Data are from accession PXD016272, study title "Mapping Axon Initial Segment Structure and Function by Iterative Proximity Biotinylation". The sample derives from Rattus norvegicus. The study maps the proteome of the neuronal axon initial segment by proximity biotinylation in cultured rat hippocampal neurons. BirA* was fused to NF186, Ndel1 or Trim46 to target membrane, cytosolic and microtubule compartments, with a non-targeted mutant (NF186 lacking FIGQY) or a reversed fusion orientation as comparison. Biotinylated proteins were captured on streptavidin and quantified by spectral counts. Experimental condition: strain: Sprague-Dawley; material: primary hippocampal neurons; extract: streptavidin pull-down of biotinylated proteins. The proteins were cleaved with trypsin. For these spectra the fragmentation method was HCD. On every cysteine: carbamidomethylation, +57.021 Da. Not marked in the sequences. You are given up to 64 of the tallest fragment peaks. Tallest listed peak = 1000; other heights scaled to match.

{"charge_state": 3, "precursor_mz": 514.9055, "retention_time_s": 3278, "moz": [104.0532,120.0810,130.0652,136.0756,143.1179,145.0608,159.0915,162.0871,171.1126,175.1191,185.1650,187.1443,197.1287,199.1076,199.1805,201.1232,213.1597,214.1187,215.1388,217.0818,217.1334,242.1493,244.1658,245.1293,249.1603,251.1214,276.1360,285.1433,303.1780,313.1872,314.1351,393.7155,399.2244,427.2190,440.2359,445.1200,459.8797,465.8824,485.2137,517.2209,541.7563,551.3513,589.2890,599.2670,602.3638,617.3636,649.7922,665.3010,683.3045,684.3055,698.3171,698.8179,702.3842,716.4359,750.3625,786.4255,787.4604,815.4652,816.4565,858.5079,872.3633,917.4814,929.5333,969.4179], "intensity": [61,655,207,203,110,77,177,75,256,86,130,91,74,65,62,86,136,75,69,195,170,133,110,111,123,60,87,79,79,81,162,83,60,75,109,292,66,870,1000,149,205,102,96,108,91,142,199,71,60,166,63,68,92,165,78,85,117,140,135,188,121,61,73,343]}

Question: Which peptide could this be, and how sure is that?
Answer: FPTDLPGMDEHQR
Reliability: confident, 99%

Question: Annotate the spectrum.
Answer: y1 (175.1191), y2 (303.1780), y3 (440.2359), y4^2 (285.1433), y5 (684.3055), y7 (872.3633), y8 (969.4179), y8^2 (485.2137), y9^2 (541.7563), y10^2 (599.2670), y11^2 (649.7922), y12^2 (698.3171), y12^3 (465.8824), b2 (245.1293), y4-18^2 (276.1360), a2 (217.1334), int PTD (314.1351), int PTDL (427.2190), M immonium (104.0532), F immonium (120.0810), y12^2 M+1 (698.8179)